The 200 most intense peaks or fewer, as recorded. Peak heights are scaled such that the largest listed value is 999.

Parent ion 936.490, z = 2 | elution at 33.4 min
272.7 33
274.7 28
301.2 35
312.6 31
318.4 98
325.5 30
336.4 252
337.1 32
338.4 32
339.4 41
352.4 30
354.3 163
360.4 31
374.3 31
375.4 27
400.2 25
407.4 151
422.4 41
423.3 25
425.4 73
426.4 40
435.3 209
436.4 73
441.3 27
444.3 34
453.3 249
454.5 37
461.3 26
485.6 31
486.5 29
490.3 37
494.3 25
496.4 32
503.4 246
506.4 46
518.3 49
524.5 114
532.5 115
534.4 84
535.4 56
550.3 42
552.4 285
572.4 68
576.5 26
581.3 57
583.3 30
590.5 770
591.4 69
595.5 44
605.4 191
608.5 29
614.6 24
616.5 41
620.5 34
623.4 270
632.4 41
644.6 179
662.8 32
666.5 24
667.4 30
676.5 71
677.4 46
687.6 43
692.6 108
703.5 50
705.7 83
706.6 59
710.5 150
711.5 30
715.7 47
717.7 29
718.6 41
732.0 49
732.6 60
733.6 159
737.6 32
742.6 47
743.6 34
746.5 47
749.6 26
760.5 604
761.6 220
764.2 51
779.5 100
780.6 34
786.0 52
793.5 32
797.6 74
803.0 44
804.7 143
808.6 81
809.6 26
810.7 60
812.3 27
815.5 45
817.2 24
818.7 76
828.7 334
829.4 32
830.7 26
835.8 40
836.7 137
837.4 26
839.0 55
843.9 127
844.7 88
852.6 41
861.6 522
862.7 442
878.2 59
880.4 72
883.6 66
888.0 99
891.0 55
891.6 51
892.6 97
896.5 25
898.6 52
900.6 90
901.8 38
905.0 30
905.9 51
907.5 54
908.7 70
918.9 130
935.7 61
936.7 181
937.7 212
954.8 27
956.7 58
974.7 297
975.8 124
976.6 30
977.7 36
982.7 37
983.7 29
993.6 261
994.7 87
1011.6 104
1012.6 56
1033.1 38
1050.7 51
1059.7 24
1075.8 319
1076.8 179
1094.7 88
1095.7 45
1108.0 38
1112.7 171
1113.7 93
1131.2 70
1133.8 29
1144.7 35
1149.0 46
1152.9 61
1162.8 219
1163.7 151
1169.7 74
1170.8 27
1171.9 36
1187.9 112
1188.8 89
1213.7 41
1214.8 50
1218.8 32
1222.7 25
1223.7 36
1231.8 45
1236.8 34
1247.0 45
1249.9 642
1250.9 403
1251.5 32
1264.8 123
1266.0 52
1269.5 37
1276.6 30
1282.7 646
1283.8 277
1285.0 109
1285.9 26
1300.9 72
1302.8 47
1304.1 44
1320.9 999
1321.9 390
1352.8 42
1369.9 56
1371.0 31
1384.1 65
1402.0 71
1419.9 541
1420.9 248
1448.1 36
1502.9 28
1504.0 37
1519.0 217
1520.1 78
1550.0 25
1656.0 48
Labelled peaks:
- 336.4: b_3-18
- 354.3: b_3
- 425.4: a_4
- 435.3: b_4-18
- 436.4: b_4-18 iso1
- 453.3: b_4
- 454.5: b_4 iso1
- 503.4: y_5
- 524.5: a_5
- 534.4: b_5-18
- 552.4: b_5
- 590.5: y_6
- 591.4: y_6 iso1
- 595.5: a_6
- 605.4: b_6-18
- 623.4: b_6
- 692.6: b_7-18
- 703.5: y_7
- 710.5: b_7
- 711.5: b_7 iso1
- 760.5: y_8
- 761.6: y_8 iso1
- 779.5: b_8-18
- 780.6: b_8-18 iso1
- 797.6: b_8
- 828.7: y_17^2
- 861.6: y_9
- 898.6: b_9
- 956.7: y_10-18
- 974.7: y_10
- 975.8: y_10 iso1
- 993.6: b_10-18
- 994.7: b_10-18 iso1
- 1011.6: b_10
- 1012.6: b_10 iso1
- 1075.8: y_11
- 1076.8: y_11 iso1
- 1094.7: b_11-18
- 1095.7: b_11-18 iso1
- 1112.7: b_11
- 1113.7: b_11 iso1
- 1162.8: y_12
- 1163.7: y_12 iso1
- 1169.7: b_12
- 1170.8: b_12 iso1
- 1231.8: y_13-18
- 1249.9: y_13
- 1250.9: y_13 iso1
- 1264.8: b_13-18
- 1266.0: b_13-18 iso1
- 1282.7: b_13
- 1283.8: b_13 iso1
- 1302.8: y_14-18
- 1320.9: y_14
- 1321.9: y_14 iso1
- 1369.9: b_14
- 1371.0: b_14 iso1
- 1419.9: y_15
- 1420.9: y_15 iso1
- 1519.0: y_16
- 1520.1: y_16 iso1
- 1550.0: b_16-18
- 1656.0: y_17
Putative peptide: ESHVVASSTLTGISPTSAK - 0.99
Monoisotopic mass: 1870.9636 Da
Share of listed intensity explained: 62%
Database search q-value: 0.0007
Protein match: Probable serine/threonine-protein kinase RTK1 (RTK1, Q12100)
Residues: 91-109
Order taken from the database: E1-S2, P15-K19

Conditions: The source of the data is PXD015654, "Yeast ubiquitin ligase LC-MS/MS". The sample was taken from Saccharomyces cerevisiae. Sample details: material: cells; medium: synthetic complete medium (SILAC light/heavy); time: early logarithmic phase. Proteolysis: trypsin. The fragmentation method was CID, and the measurements were made on LTQ Orbitrap Velos. Expect fragment mass errors of up to 0.5 m/z.